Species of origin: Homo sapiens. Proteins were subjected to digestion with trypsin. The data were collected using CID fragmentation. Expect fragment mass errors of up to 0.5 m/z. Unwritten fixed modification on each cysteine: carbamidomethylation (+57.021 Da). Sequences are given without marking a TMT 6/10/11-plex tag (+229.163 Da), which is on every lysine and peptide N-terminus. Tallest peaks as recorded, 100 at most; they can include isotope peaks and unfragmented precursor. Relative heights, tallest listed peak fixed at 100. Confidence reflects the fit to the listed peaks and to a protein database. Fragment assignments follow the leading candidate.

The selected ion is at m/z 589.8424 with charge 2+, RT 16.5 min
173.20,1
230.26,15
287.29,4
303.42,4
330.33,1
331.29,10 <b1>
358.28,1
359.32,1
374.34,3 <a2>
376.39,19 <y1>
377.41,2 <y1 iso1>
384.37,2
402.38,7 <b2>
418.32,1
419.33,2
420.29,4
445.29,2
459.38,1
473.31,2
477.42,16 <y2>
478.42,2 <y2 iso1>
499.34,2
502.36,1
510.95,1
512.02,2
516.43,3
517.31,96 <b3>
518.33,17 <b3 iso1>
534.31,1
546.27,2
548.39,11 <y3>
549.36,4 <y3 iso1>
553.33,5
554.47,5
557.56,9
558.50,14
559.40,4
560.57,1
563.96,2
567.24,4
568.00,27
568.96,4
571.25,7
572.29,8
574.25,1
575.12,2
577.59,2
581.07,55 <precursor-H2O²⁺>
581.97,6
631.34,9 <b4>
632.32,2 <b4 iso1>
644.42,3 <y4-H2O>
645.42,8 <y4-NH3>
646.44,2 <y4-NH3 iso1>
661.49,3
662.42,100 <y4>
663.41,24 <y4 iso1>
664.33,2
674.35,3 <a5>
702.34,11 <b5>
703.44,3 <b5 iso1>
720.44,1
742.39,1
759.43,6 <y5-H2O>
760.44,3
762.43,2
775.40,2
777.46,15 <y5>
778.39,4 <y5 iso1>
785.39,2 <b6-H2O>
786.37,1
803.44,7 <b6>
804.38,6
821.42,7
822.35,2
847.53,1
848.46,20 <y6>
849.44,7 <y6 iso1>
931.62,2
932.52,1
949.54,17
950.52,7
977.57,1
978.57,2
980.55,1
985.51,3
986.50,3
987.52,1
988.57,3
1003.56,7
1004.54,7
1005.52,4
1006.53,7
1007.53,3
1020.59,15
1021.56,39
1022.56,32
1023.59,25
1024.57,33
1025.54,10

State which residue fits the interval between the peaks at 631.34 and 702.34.
Gap of 71.00 observed, consistent with residue mass 71.04 for alanine (A).

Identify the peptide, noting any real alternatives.
TADNATK
How sure: almost certain